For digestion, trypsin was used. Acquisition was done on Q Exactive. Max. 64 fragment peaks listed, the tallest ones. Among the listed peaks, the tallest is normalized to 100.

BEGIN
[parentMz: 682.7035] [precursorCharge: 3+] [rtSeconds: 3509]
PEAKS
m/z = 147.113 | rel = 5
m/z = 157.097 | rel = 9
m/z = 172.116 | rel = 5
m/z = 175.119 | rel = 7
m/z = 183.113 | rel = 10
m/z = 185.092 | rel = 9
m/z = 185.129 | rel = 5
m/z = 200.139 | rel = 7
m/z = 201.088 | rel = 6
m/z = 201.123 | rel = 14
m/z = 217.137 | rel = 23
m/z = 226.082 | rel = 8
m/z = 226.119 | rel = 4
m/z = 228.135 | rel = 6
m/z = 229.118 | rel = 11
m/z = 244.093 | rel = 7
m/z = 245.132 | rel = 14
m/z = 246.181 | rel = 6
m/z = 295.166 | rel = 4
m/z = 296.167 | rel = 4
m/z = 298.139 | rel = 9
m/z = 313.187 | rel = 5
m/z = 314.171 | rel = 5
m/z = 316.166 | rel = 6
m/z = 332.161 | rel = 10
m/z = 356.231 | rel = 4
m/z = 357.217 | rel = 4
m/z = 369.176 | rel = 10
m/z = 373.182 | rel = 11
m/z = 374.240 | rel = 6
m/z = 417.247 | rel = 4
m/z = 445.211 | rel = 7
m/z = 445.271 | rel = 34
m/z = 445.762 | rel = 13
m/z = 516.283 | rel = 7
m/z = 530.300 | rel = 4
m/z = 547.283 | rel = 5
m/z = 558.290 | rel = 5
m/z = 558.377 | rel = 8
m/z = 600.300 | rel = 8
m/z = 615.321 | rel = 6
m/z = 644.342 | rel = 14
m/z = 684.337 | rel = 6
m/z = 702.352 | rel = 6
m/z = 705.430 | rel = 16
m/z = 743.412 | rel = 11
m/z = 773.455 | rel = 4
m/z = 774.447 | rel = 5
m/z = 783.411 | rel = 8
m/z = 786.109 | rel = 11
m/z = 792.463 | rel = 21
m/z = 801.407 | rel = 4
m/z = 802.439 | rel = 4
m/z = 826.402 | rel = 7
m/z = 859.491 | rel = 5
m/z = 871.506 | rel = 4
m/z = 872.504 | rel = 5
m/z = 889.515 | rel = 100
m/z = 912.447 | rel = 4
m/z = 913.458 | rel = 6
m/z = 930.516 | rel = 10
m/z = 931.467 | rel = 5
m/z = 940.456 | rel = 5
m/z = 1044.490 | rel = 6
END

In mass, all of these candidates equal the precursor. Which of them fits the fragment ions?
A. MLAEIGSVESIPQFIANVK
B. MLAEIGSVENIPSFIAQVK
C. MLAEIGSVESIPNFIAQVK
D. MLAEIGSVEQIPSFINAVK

B - MLAEIGSVENIPSFIAQVK. b and y ions matched in the spectrum: 9 for A, 15 for B, 12 for C and 9 for D.

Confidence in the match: 0.99
Ions assigned:
mz,ion
147.113,y1
246.181,y2
374.240,y3
445.271,y4
705.430,y6
792.463,y7
889.515,y8
245.132,b2
316.166,b3
445.211,b4
558.290,b5
615.321,b6
702.352,b7
801.407,b8
1044.490,b10
356.231,y3-18
357.217,y3-17
774.447,y7-18
871.506,y8-18
872.504,y8-17
684.337,b7-18
783.411,b8-18
912.447,b9-18
217.137,a2
530.300,a5
157.097,int PS-28
185.092,int PS
185.129,int LA
200.139,int NI-28
201.088,int AE
201.123,int VE-28
226.082,int EN-18
228.135,int NI
229.118,int VE
244.093,int EN
313.187,int IAQ
314.171,int LAE
332.161,int PSF
516.283,int PSFIA
644.342,int PSFIAQ